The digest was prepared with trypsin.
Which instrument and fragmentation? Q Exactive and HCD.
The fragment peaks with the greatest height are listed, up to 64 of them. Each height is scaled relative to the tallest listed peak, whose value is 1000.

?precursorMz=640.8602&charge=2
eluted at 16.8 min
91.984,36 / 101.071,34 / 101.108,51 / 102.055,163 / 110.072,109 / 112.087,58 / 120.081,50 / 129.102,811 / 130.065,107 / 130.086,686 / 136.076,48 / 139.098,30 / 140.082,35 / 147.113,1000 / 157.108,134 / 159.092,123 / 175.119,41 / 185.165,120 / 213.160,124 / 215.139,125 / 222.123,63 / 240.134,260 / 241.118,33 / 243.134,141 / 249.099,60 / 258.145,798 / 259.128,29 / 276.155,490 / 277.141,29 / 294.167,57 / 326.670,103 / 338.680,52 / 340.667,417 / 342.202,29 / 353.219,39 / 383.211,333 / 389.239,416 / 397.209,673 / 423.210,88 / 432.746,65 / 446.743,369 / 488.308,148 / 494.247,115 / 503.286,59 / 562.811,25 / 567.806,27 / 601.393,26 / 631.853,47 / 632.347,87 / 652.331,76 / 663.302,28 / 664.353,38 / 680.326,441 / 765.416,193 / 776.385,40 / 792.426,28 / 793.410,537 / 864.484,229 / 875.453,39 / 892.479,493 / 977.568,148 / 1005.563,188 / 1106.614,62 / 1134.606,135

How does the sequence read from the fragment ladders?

Charge 2+ and m/z 640.8602 put the neutral mass of the precursor at 1279.706 Da.

y ladder (C-terminus first), start = water + proton (19.018):
y1 147.113: +128.095 = K
y2 276.155: +129.042 = E
y3 389.239: +113.084 = L/I
y4 488.308: +99.069 = V
y5 601.393: +113.085 = L/I
Step from the final y ion to the whole peptide (MH+): 679.32 = a gap (residues unknown)

b series, N-terminal residue first, counted from a proton (1.007):
b2 294.167: +293.160 = possibly H + R
b3 423.210: +129.043 = E
b4 494.247: +71.037 = A
b5 680.326: +186.079 = W
b6 793.410: +113.084 = L/I
b7 892.479: +99.069 = V
b8 1005.563: +113.084 = L/I
b9 1134.606: +129.043 = E
Beyond the last b ion, up to the whole peptide (MH+, less water): 128.10 = K

What the steps support is [293.160]EAWLVLEK; they leave the rest open. L = Leu or Ile.

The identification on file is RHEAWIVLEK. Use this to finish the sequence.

RH weighs 293.160, for the gap of 293.160.
The whole peptide comes to 1279.704 Da, against 1279.706 measured.

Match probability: 99%
Fragment annotation:
* 147.11 = y1
* 129.10 = y1-18
* 258.15 = y2-18
* 130.09 = y1-17
* 397.21 = b6^2
* 793.41 = b6
* 892.48 = b7
* 276.16 = y2
* 680.33 = b5
* 340.67 = b5^2
* 389.24 = y3
* 446.74 = b7^2
* 864.48 = a7
* 765.42 = a6
* 1005.56 = b8
* 102.06 = imm E
* 977.57 = a8
* 488.31 = y4
* 243.13 = internal LE
* 1134.61 = b9
* 215.14 = internal LE-28
* 213.16 = internal IV
* 159.09 = imm W
* 185.17 = internal IV-28
* 494.25 = b4
* 110.07 = imm H
* 423.21 = b3
* 632.35 = precursor-17^2
* 652.33 = a5
* 1106.61 = a9
* 503.29 = b8^2
* 112.09 = imm R-17
* 294.17 = b2
* 101.11 = imm K
* 631.85 = precursor-18^2
* 776.39 = b6-17
* 875.45 = b7-17
* 342.20 = internal VLE
* 259.13 = y2-17
* 277.14 = b2-17
* 663.30 = b5-17
* 567.81 = b9^2
* 601.39 = y5
* 562.81 = y9^2